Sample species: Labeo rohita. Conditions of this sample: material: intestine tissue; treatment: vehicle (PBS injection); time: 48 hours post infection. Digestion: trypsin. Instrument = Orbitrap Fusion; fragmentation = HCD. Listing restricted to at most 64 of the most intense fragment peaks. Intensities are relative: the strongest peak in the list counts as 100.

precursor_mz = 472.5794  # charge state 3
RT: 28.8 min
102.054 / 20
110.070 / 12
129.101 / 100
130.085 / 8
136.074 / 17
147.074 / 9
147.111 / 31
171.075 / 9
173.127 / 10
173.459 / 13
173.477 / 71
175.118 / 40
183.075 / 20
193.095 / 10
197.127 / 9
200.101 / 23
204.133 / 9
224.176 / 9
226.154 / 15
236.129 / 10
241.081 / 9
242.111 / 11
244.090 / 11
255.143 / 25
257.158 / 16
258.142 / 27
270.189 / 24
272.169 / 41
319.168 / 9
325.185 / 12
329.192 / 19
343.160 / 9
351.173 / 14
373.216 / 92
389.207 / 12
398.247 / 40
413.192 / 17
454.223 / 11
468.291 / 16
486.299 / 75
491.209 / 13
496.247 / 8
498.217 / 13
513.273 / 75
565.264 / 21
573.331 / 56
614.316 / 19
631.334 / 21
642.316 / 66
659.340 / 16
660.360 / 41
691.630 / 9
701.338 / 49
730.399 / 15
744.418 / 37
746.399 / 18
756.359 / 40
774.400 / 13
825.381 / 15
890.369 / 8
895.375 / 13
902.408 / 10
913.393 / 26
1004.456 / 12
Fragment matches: {"102.054": "imm(E)", "175.118": "y1", "244.090": "QD internal", "255.143": "y2-NH3", "270.189": "b2", "272.169": "y2", "373.216": "y3", "398.247": "b3", "413.192": "b7-H2O(2+)", "468.291": "y4-H2O", "486.299": "y4", "496.247": "b4-NH3", "513.273": "b4", "573.331": "y5", "614.316": "a5", "642.316": "b5", "660.360": "y6", "756.359": "b6", "774.400": "y7", "825.381": "b7-H2O", "913.393": "b8-NH3"}
First choice: RLQDENSSITPR (99%)
Formula: C57H98N20O22; Bonds covered: 10 of 11; Measured neutral mass: 1414.716 Da; Stretches of unproven order: R1-L2